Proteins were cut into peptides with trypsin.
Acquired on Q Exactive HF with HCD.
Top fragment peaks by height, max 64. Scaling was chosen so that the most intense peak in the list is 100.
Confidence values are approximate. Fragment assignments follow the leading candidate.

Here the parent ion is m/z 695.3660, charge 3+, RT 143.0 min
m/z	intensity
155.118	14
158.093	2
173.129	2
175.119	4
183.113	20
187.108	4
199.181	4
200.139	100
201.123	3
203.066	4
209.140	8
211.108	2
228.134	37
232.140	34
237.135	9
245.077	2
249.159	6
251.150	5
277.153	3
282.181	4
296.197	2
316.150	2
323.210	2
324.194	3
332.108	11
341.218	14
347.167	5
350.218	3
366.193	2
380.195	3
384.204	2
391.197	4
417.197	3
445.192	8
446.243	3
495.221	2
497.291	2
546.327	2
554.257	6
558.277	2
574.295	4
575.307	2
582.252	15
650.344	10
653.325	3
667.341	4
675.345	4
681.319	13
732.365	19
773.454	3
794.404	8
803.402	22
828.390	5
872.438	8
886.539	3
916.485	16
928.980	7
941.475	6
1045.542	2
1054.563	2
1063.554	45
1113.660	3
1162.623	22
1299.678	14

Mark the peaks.
175.119 = y1 +R, 232.140 = y2 +G, 347.167 = y3 +D, 574.295 = y5 +QV, 675.345 = y6 +T, 732.365 = y7 +G, 803.402 = y8 +A, 916.485 = y9 +L, 1063.554 = y10 +F, 1162.623 = y11 +V, 1299.678 = y12 +H, 650.344 = y12^2, 872.438 = y16^2, 928.980 = y17^2 +I, 228.134 = b2 +NL, 341.218 = b3 +I, 158.093 = y1-17, 1045.542 = y10-18, 211.108 = b2-17, 323.210 = b3-18, 324.194 = b3-17, 200.139 = a2, 173.129 = int(IS-28), 183.113 = int(IS-18), 201.123 = int(IS), 203.066 = int(SD), 209.140 = int(HV-28), 237.135 = int(HV), 245.077 = int(DE), 251.150 = int(IH), 316.150 = int(ISD), 332.108 = int(SDE), 350.218 = int(IHV), 380.195 = int(EIH), 384.204 = int(HVF), 445.192 = int(ISDE), 495.221 = int(DEIH), 497.291 = int(IHVF)

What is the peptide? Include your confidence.
NLISDEIHVFLAGTQVDGR
Probability correct: 99%